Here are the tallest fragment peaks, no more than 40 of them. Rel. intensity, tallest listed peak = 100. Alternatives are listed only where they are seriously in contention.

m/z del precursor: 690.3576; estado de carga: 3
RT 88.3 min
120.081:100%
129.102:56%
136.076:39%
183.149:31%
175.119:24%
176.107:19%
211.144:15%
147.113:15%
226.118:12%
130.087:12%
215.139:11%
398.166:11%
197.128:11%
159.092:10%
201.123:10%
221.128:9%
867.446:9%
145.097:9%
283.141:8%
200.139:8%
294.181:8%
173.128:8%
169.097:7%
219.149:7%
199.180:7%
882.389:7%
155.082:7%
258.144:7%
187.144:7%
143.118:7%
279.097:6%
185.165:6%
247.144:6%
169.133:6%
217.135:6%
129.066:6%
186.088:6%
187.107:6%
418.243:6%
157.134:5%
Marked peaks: 147.113 y1, 867.446 y7, 129.102 y1-H2O, 130.087 y1-NH3, 258.144 y2-H2O, 155.082 b2-H2O, 145.097 a2, 283.141 PGQ internal, 398.166 PGQD internal, 120.081 imm(F), 136.076 imm(Y)
Best hit: TAKPGQDFFPLTVDYIEK 60%
Observed mass: 2068.051 Da

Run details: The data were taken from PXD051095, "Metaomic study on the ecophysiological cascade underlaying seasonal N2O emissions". Peptides were generated by digestion with trypsin. Acquired on Q Exactive Plus with HCD.